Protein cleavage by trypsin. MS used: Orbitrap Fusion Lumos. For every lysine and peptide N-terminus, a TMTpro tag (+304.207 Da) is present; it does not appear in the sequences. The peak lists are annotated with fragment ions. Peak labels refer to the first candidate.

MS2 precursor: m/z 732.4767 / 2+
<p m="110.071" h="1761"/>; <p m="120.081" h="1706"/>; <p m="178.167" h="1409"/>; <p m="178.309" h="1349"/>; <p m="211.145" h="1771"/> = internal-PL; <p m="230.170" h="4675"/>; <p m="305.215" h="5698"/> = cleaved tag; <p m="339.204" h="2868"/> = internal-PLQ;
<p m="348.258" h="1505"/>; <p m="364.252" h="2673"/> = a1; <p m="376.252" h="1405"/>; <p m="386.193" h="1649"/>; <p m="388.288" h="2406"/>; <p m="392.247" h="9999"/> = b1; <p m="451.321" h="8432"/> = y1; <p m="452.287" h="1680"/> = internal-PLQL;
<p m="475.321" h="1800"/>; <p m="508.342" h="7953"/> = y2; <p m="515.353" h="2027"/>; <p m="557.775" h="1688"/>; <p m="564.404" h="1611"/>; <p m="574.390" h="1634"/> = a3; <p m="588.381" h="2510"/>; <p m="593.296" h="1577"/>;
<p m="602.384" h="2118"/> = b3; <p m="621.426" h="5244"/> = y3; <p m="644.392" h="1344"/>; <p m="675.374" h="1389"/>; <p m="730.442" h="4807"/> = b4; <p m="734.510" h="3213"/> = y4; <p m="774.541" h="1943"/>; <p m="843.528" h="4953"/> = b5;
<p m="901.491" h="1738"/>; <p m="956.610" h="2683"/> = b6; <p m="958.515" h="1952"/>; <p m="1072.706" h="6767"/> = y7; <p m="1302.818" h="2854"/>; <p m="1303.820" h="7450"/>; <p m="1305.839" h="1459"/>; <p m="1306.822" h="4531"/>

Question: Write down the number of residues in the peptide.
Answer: Its length is 8 residues.

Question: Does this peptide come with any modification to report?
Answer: No, nothing to report.

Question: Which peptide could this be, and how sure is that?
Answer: SPLQLLGK
Reliability: near certain

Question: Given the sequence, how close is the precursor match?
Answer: That is an error of +1.4 ppm, since the calculated m/z is 732.4757.